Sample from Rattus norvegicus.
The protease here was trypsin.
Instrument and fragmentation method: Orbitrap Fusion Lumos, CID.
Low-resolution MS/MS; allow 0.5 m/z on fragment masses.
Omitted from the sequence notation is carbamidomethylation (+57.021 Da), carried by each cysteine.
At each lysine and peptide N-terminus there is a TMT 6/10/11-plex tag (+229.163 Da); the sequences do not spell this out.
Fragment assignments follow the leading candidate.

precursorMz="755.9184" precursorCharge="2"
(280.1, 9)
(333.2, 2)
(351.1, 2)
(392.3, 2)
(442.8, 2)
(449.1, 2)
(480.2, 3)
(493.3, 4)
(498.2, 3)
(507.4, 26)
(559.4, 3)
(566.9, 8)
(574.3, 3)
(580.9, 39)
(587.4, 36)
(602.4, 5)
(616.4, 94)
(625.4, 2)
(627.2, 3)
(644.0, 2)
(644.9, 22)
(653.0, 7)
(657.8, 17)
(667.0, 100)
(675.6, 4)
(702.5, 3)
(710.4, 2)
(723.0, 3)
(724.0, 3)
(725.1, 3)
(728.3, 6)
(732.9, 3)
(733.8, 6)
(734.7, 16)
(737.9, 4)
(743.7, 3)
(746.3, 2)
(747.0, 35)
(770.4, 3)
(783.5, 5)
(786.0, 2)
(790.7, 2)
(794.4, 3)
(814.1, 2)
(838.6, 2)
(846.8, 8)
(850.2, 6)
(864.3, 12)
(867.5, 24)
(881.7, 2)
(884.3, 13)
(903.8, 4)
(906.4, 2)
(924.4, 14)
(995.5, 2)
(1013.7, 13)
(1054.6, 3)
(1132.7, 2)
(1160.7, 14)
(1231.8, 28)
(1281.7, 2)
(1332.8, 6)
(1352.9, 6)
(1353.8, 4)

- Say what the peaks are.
  280.1 = y2 +TC, 351.1 = y3 +A, 498.2 = y4 +F, 627.2 = y5 +E, 728.3 = y6 +T, 924.4 = y8 +PV, 587.4 = b1 +K, 783.5 = b3 +PV, 1013.7 = b5 +TE, 507.4 = b5²⁺, 1160.7 = b6 +F, 580.9 = b6²⁺, 1231.8 = b7 +A, 616.4 = b7²⁺, 1332.8 = b8 +T, 667.0 = b8²⁺, 333.2 = y3-H2O, 480.2 = y4-H2O, 710.4 = y6-H2O, 906.4 = y8-H2O, 867.5 = b4-NH3, 559.4 = a1, 1132.7 = a6, 747.0 = precursor-H2O²⁺

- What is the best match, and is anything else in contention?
  KPVTEFATC (confidence 99%)